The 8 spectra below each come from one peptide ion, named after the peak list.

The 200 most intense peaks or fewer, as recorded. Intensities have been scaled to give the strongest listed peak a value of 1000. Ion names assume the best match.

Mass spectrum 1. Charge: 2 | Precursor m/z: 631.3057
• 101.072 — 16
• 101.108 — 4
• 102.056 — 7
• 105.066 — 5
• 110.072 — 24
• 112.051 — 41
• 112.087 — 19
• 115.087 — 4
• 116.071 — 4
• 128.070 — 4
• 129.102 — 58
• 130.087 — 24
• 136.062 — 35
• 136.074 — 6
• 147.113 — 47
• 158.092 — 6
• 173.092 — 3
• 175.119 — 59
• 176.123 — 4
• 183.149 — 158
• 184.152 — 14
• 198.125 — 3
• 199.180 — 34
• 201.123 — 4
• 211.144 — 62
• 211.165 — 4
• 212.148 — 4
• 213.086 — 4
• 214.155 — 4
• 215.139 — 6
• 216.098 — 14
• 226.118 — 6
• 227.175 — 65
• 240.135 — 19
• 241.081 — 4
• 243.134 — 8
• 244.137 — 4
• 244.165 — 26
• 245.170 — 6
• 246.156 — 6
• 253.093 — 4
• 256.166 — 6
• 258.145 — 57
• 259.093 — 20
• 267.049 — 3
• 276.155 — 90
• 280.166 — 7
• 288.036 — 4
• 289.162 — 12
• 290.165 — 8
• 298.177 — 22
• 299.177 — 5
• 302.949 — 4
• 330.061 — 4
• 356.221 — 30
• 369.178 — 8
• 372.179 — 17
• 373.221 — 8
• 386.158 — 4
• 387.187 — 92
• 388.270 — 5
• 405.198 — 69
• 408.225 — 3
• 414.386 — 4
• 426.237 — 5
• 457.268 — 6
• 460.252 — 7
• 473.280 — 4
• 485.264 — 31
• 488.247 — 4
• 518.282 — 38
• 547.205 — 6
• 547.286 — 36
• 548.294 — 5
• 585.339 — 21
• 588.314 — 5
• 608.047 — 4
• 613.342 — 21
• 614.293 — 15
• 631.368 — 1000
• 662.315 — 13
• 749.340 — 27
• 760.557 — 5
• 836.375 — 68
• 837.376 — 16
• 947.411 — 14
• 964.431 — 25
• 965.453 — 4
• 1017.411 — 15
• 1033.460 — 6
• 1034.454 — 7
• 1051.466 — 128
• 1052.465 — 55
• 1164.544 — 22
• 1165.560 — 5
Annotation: y1 +R (175.119) | y3 +PT (373.221) | y4 +S (460.252) | y5 +S (547.286) | y6 +D (662.315) | y7 +S (749.340) | y8 +S (836.375) | y9 +Q (964.431) | y10 +S (1051.466) | y11 +L (1164.544) | b2 +PL (211.144) | b3 +S (298.177) | b4 +Q (426.237) | y1-NH3 (158.092) | y9-NH3 (947.411) | y10-H2O (1033.460) | y10-NH3 (1034.454) | b3-H2O (280.166) | b4-H2O (408.225) | a2 (183.149) | immonium Q (101.072) | immonium R-NH3 (112.087) | y1 13C (176.123) | a2 13C (184.152) | b2 13C (212.148) | b3 13C (299.177) | y5 13C (548.294) | y8 13C (837.376) | y10 13C (1052.465)
Candidate: PLSQSSDSSPTR
Probability correct: 99%
Modified residues: none
Matched intensity: 28%
Backbone bonds with an ion: 10 of 11
Neutral mass: 1260.597 Da

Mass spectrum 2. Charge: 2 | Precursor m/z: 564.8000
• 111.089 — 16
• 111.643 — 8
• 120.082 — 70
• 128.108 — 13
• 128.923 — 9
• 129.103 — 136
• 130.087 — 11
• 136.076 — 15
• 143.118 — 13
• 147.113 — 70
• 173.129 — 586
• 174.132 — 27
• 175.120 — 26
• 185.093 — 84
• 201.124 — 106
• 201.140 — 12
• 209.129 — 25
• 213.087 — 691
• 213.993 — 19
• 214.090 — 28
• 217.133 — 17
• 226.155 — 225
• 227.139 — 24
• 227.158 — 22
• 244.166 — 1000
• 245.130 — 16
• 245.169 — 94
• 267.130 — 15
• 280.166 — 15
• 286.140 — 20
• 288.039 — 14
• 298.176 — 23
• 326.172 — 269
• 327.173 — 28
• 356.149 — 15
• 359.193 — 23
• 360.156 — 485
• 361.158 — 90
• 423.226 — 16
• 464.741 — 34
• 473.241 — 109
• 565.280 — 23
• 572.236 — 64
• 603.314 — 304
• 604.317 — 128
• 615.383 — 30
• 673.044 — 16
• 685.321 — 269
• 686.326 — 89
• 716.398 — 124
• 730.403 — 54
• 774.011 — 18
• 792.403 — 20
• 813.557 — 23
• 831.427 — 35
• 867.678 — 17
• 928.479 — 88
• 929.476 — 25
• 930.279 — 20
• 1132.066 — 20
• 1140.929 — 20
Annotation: y1 +K (147.113) | y2 +P (244.166) | y3 +D (359.193) | y5 +PF (603.314) | y6 +I (716.398) | y7 +D (831.427) | y8 +P (928.479) | y8++ (464.741) | b2 +SL (201.124) | b3 +P (298.176) | y1-H2O (129.103) | y1-NH3 (130.087) | y2-H2O (226.155) | y2-NH3 (227.139) | b3-H2O (280.166) | a2 (173.129) | internal PD-CO (185.093) | internal PD (213.087) | internal PF-CO (217.133) | internal PF (245.130) | internal LPD (326.172) | internal PFD (360.156) | internal PDIP (423.226) | internal DIPF (473.241) | internal PDIPFD (685.321) | immonium F (120.082) | a2 13C (174.132) | internal PD 13C (214.090) | y2-H2O 13C (227.158) | y2 13C (245.169) | internal LPD 13C (327.173) | internal PFD 13C (361.158) | y5 13C (604.317) | internal PDIPFD 13C (686.326) | y8 13C (929.476)
Candidate: SLPDIPFDPK
Probability correct: 99%
Modified residues: none
Matched intensity: 91%
Backbone bonds with an ion: 7 of 9
Neutral mass: 1127.585 Da

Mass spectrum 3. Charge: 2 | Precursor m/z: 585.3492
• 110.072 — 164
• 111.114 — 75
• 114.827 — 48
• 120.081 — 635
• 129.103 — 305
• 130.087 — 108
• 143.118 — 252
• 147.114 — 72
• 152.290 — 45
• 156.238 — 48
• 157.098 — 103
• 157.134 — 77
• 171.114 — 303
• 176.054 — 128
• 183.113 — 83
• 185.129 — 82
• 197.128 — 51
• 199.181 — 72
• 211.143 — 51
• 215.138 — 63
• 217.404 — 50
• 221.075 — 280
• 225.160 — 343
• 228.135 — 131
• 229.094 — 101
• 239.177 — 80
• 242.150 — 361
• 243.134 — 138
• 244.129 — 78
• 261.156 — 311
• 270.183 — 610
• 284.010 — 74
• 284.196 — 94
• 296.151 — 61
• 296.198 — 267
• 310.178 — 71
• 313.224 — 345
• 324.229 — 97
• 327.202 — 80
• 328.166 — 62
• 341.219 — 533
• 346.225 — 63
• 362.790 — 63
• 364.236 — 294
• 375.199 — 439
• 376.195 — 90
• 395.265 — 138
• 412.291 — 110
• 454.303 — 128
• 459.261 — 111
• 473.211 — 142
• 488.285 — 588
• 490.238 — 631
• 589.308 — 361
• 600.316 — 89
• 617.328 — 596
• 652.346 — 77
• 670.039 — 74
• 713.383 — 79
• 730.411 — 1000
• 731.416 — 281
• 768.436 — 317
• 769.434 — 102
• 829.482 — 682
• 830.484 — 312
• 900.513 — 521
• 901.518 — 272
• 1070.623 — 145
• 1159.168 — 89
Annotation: y1 +K (147.114) | y2 +N (261.156) | y3 +N (375.199) | y4 +L (488.285) | y5 +E (617.328) | y6 +L (730.411) | y7 +V (829.482) | y8 +A (900.513) | y10 +GL (1070.623) | b2 +VG (157.098) | b3 +L (270.183) | b4 +A (341.219) | y1-NH3 (130.087) | y2-NH3 (244.129) | y6-NH3 (713.383) | a2 (129.103) | a4 (313.224) | internal GL-CO (143.118) | internal LA-CO (157.134) | internal GL (171.114) | internal LA (185.129) | internal LE-CO (215.138) | internal LN (228.135) | internal NN (229.094) | internal GLA (242.150) | internal LE (243.134) | internal LAV (284.196) | y6 13C (731.416) | y7 13C (830.484) | y8 13C (901.518)
Candidate: VGLAVLELNNK
Probability correct: 99%
Modified residues: none
Matched intensity: 61%
Backbone bonds with an ion: 10 of 10
Neutral mass: 1168.684 Da

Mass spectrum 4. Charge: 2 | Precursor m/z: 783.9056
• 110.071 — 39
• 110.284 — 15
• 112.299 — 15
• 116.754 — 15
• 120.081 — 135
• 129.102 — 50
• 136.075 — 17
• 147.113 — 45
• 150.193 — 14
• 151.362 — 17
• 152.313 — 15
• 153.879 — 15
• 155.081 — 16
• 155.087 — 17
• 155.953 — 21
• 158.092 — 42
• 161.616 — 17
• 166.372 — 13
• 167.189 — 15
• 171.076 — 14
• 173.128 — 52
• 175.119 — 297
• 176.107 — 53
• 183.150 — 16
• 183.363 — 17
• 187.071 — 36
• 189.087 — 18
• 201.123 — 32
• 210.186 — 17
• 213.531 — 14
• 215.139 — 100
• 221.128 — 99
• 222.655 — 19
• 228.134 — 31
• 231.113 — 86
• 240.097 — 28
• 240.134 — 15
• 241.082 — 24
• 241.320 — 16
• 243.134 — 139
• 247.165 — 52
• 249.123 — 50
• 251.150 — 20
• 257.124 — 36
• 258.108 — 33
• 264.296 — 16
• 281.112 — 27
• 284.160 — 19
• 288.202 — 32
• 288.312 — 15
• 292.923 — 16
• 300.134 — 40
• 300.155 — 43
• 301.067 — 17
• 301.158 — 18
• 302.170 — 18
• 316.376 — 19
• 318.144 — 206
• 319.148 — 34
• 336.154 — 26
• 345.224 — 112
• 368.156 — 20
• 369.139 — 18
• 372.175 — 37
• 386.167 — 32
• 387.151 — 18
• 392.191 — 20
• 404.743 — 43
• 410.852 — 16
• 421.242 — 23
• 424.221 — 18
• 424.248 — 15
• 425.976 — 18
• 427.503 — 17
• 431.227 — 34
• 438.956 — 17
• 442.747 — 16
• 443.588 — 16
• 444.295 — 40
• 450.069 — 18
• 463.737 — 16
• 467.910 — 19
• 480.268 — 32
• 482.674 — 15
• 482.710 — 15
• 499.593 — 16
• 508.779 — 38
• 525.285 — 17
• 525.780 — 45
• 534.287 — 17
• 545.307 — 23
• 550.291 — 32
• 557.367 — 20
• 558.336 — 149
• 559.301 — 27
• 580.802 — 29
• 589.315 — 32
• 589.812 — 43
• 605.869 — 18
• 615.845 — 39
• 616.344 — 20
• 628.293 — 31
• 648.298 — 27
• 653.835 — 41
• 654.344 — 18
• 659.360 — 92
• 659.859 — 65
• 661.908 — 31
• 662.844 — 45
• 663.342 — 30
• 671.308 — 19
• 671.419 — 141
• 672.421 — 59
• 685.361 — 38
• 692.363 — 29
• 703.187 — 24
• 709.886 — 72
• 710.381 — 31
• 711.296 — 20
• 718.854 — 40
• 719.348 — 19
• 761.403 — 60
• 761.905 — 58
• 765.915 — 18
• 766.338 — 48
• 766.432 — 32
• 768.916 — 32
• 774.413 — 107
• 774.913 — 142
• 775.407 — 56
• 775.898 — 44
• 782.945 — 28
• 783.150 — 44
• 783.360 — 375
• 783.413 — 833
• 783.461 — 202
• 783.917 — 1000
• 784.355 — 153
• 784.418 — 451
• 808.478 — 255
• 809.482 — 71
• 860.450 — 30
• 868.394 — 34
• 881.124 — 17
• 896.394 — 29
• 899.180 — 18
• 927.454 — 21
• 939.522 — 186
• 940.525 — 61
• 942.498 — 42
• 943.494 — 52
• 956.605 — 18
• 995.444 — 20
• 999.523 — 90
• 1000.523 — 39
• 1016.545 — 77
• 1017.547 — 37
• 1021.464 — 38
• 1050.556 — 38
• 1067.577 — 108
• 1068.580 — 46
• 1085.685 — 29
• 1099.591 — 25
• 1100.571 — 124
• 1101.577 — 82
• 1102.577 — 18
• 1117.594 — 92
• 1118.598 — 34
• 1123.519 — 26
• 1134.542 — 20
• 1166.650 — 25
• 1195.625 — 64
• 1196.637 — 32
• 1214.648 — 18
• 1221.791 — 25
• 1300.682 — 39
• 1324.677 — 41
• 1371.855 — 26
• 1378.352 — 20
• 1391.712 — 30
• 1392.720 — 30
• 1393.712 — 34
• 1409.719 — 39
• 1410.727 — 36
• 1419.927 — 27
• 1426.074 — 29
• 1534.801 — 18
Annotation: y1 +R (175.119) | y2 +L (288.202) | y3 +G (345.224) | y4 +V (444.295) | y5 +N (558.336) | y6 +L (671.419) | y7 +H (808.478) | y7++ (404.743) | y8 +M (939.522) | y9 +Q (1067.577) | y9++ (534.287) | y10 +Q (1195.625) | y11 +E (1324.677) | y11++ (662.844) | b2 +LE (243.134) | b3 +E (372.175) | b5 +QQ (628.293) | b7 +MH (896.394) | b9 +LN (1123.519) | y1-NH3 (158.092) | y9-NH3 (1050.556) | y9-NH3++ (525.780) | y10-NH3++ (589.812) | y11-H2O++ (653.835) | y12-NH3++ (718.854) | a2 (215.139) | a7 (868.394) | internal LN (228.134) | internal EQ-H2O (240.097) | internal HL (251.150) | internal QQ (257.124) | internal EQ (258.108) | internal EQQ-H2O (368.156) | internal EEQ-H2O (369.139) | internal EQQ (386.167) | internal EEQ (387.151) | immonium H (110.071) | y11++ 13C (663.342) | y6 13C (672.421) | y7 13C (809.482) | y8 13C (940.525) | y9 13C (1068.580) | y10 13C (1196.637)
Candidate: LEEQQMHLNVGLR
Probability correct: 99%
Modified residues: none
Matched intensity: 26%
Backbone bonds with an ion: 11 of 12
Neutral mass: 1565.797 Da

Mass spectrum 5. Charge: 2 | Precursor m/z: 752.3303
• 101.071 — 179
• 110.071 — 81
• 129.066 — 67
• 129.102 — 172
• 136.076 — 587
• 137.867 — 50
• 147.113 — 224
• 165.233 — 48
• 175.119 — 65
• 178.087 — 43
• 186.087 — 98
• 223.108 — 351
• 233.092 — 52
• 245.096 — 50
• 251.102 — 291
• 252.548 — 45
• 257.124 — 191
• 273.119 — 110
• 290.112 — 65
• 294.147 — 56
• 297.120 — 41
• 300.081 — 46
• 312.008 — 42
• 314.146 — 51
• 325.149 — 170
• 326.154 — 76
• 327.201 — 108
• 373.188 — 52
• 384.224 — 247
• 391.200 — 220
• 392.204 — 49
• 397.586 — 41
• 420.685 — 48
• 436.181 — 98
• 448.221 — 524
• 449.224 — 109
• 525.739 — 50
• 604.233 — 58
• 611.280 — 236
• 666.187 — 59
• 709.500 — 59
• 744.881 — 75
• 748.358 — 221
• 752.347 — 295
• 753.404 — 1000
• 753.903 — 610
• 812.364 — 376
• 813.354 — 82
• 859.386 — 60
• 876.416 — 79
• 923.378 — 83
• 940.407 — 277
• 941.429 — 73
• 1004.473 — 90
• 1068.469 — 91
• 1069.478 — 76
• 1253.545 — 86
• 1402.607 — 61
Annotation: y1 +K (147.113) | y2 +M[+15.9949] (294.147) | y3 +P (391.200) | y4 +G (448.221) | y5 +Y (611.280) | y7 +SN (812.364) | y8 +Q (940.407) | y9 +Q (1068.469) | y11 +GQ (1253.545) | b2 +YS (251.102) | b4 +GQ (436.181) | y1-H2O (129.102) | y3-CH4SO (327.201) | y3-H2O (373.188) | y4-CH4SO (384.224) | y7-CH4SO (748.358) | y8-CH4SO (876.416) | y8-NH3 (923.378) | y9-CH4SO (1004.473) | y9-H2O++ (525.739) | b2-H2O (233.092) | b3-H2O (290.112) | a2 (223.108) | internal GQ (186.087) | internal PM[+15.9949] (245.096) | internal QQ (257.124) | internal SGQ (273.119) | internal GQQ (314.146) | immonium Q (101.071) | immonium Y (136.076) | y3 13C (392.204) | y4 13C (449.224) | y9 13C (1069.478)
Candidate: YSGQQQSNYGPM[+15.9949]K
Probability correct: 99%
Modified residues: oxidation on M12
Matched intensity: 63%
Backbone bonds with an ion: 9 of 12
Neutral mass: 1502.646 Da

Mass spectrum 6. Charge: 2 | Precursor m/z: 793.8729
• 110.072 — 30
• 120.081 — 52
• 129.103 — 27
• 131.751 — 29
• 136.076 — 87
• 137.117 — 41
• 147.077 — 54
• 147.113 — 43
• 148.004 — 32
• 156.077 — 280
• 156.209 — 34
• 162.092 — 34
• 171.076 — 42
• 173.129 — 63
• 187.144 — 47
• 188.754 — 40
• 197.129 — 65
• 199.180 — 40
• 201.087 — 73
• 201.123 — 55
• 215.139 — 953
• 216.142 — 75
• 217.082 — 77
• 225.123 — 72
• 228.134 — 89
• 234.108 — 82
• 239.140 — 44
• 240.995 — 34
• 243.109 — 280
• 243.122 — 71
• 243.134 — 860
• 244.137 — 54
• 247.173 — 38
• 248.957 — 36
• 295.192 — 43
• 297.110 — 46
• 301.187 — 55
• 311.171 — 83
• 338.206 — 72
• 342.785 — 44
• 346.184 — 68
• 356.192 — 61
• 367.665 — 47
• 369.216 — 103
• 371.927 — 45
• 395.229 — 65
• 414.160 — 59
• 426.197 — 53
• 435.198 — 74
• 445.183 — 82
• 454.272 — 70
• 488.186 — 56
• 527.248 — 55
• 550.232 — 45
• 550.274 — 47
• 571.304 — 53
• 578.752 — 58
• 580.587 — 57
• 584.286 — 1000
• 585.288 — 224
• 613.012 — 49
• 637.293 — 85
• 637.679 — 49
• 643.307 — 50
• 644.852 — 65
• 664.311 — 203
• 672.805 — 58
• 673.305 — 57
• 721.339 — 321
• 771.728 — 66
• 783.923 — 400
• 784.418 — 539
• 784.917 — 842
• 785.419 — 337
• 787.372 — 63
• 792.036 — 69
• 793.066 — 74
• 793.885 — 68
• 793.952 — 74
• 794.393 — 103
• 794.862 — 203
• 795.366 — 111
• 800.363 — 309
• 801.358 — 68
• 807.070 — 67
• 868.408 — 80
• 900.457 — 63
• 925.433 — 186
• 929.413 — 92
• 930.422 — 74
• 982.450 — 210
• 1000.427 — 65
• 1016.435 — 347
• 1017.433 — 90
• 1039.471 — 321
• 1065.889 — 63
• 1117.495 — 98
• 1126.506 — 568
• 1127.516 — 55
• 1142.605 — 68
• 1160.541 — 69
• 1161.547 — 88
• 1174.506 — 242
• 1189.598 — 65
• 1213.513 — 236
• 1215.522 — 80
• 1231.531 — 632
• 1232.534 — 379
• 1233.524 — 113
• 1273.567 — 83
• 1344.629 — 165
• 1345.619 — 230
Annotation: y1 +H (156.077) | y2 +S (243.109) | y3 +L (356.192) | y5 +PM (584.286) | y7 +SE (800.363) | y8 +E (929.413) | y9 +S (1016.435) | y10 +T (1117.495) | y11 +G (1174.506) | y13++ +IG (672.805) | b2 +EI (243.134) | b6 (571.304) | b8 +SE (787.372) | b12 (1231.531) | b13 +L (1344.629) | y10-H2O++ (550.232) | y11-H2O++ (578.752) | y12-H2O (1213.513) | b2-H2O (225.123) | b3-H2O (338.206) | b4-H2O (395.229) | a2 (215.139) | internal LS-CO (173.129) | internal LS (201.123) | internal SE (217.082) | internal IGG (228.134) | immonium H (110.072) | a2 13C (216.142) | b2 13C (244.137) | y5 13C (585.288) | y13++ 13C (673.305) | y8 13C (930.422) | y9 13C (1017.433) | b12 13C (1232.534)
Candidate: EIIGGTSESEPMLSH
Probability correct: 99%
Modified residues: none
Matched intensity: 47%
Backbone bonds with an ion: 10 of 14
Neutral mass: 1585.731 Da

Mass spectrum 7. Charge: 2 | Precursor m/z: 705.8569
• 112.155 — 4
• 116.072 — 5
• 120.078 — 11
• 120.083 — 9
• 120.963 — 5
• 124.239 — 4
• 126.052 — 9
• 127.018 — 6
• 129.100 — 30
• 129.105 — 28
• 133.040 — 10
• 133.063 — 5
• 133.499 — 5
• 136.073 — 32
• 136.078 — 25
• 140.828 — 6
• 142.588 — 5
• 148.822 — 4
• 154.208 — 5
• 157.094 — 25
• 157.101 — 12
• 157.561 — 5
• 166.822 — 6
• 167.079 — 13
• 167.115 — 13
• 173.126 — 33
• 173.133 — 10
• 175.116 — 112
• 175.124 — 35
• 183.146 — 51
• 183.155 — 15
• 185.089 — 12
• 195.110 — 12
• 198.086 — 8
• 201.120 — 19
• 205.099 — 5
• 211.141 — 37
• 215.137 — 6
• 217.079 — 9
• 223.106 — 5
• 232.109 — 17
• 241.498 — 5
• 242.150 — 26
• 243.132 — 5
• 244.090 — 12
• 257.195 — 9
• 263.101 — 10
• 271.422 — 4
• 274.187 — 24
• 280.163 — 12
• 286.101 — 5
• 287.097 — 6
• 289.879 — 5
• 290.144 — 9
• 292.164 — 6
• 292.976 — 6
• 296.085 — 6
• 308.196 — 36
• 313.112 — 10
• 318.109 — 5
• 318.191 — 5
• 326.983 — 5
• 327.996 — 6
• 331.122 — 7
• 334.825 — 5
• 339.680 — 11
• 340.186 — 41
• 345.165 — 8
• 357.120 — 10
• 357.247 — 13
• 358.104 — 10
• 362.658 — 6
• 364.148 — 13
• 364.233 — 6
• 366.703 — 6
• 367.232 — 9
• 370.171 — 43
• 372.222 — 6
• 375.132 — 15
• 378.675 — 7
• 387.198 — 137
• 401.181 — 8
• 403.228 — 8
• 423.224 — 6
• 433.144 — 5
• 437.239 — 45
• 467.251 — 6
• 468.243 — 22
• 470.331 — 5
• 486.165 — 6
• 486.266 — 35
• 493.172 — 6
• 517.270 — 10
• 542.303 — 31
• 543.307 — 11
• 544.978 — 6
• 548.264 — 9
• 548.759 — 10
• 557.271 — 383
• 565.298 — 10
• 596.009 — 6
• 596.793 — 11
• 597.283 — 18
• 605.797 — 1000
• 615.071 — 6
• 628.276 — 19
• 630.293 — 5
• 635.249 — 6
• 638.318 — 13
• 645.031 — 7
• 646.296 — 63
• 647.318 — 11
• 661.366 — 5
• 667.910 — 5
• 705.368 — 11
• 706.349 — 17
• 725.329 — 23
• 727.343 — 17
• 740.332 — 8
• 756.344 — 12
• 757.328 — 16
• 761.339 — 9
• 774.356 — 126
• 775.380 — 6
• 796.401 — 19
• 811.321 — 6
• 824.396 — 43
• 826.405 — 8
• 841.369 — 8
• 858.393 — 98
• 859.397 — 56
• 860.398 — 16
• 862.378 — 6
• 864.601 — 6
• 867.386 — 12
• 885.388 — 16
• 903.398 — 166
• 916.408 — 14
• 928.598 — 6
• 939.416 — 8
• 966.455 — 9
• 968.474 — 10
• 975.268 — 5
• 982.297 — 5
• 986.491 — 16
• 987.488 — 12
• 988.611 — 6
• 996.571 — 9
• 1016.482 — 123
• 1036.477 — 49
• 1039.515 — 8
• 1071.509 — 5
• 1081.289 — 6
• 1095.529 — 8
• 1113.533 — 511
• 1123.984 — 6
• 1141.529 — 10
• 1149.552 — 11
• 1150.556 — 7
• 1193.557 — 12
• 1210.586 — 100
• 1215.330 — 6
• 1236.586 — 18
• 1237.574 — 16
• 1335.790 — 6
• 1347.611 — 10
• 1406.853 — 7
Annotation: y1 +R (175.116) | y2 +D (290.144) | y3 +P (387.198) | y4 +V (486.266) | y5 +C[+57.0215] (646.296) | y6 +Q (774.356) | y7 +E (903.398) | y8 +L (1016.482) | y9 +P (1113.533) | y9++ (557.271) | y10 +P (1210.586) | y10++ (605.797) | b2 +LS (201.120) | b11 (1236.586) | y3-NH3 (370.171) | y6-H2O (756.344) | y6-NH3 (757.328) | y6-H2O++ (378.675) | y7-H2O (885.388) | y9-H2O (1095.529) | y9-H2O++ (548.264) | y9-NH3++ (548.759) | y10-NH3 (1193.557) | y10-H2O++ (596.793) | y10-NH3++ (597.283) | b3-H2O (280.163) | a2 (173.126) | internal PL (211.141) | internal LE-CO (215.137) | internal LE (243.132) | internal PPL (308.196) | internal PLE (340.186) | internal PPLE (437.239) | internal PLEQ (468.243) | internal PPLEQ (565.298) | internal PLEQC[+57.0215] (628.276) | internal PPLEQC[+57.0215] (725.329) | internal PLEQC[+57.0215]V (727.343)
Candidate: LSPPLEQC[+57.0215]VPDR
Probability correct: 99%
Modified residues: carbamidomethylation on C8
Matched intensity: 69%
Backbone bonds with an ion: 10 of 11
Neutral mass: 1409.699 Da

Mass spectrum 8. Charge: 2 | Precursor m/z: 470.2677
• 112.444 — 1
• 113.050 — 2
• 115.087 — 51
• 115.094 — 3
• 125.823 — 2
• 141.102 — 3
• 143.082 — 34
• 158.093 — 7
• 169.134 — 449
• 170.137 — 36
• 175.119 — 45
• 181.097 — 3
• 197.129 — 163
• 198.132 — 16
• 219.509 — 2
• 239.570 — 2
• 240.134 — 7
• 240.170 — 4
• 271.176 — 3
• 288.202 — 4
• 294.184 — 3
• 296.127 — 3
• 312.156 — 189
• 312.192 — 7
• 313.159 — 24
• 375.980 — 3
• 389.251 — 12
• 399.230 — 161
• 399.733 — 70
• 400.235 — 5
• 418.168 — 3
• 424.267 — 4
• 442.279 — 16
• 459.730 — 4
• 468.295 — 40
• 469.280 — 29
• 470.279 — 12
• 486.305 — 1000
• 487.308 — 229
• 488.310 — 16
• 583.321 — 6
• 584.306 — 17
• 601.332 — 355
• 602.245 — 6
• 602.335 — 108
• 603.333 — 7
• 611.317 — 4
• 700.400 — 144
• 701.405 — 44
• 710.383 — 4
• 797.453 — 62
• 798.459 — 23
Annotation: y1 +R (175.119) | y2 +L (288.202) | y3 +T (389.251) | y4 +P (486.305) | y5 +D (601.332) | y6 +V (700.400) | y7 +P (797.453) | y7++ (399.230) | b2 +AA (143.082) | b3 +P (240.134) | y1-NH3 (158.093) | y2-NH3 (271.176) | y4-H2O (468.295) | y5-H2O (583.321) | y5-NH3 (584.306) | a2 (115.087) | internal PV-CO (169.134) | internal PV (197.129) | internal PTL-H2O (294.184) | internal PVD (312.156) | internal PTL (312.192) | internal PV-CO 13C (170.137) | internal PV 13C (198.132) | internal PVD 13C (313.159) | y7++ 13C (399.733) | y7++ 13C2 (400.235) | y4 13C (487.308) | y4 13C2 (488.310) | y5 13C (602.335) | y5 13C2 (603.333) | y6 13C (701.405) | y7 13C (798.459)
Candidate: AAPVDPTLR
Probability correct: 99%
Modified residues: none
Matched intensity: 97%
Backbone bonds with an ion: 7 of 8
Neutral mass: 938.521 Da

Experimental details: Sample from Homo sapiens. Which fragmentation method? HCD.